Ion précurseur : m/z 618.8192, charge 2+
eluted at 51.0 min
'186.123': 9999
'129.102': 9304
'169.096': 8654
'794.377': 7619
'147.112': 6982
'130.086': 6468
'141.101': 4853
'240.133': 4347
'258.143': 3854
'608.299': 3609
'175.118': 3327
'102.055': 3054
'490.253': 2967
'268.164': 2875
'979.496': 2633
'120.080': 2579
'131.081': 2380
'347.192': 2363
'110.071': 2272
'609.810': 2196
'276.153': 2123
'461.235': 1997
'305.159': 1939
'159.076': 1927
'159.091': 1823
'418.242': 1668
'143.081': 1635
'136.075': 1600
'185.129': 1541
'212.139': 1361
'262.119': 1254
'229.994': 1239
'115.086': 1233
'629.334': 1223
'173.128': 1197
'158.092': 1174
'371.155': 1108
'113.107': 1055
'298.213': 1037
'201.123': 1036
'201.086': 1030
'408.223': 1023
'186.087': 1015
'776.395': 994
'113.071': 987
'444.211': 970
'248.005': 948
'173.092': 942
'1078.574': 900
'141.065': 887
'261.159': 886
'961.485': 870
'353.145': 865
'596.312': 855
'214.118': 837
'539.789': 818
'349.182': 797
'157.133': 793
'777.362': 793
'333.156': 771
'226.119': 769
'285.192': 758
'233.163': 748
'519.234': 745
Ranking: {"GTVK(cam)WFNAEK": 0.90}
PTMs: carbamidomethylation on K4
Molecular formula: C57H85N15O16
Backbone bonds with an ion: 8 of 9
Precursor neutral mass: 1235.624 Da
Peak labels: 147.112 = y1+ +K; 276.153 = y2+ +E; 347.192 = y3+ +A; 461.235 = y4+ +N; 608.299 = y5+ +F; 794.377 = y6+ +W; 979.496 = y7+ +K(cam); 490.253 = y7++; 1078.574 = y8+ +V; 539.789 = y8++; 159.076 = b2+ +GT; 258.143 = b3+ +V; 629.334 = b5+ +K(cam)W; 776.395 = b6+ +F; 961.485 = b8+ +NA; 129.102 = y1-H2O+; 130.086 = y1-NH3+; 444.211 = y4-NH3+; 777.362 = y6-NH3+; 141.065 = b2-H2O+; 240.133 = b3-H2O+; 131.081 = a2+; 609.810 = prec-H2O++; 158.092 = int NA-CO; 173.092 = int AE-CO; 173.128 = int TV-CO; 186.087 = int NA; 201.086 = int AE; 201.123 = int TV; 262.119 = int FN; 285.192 = int VK(cam); 333.156 = int FNA; 519.234 = int WFNA; 102.055 = imm. E; 120.080 = imm. F; 159.091 = imm. W

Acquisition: The digestion used trypsin. Which instrument and fragmentation? Q Exactive and HCD.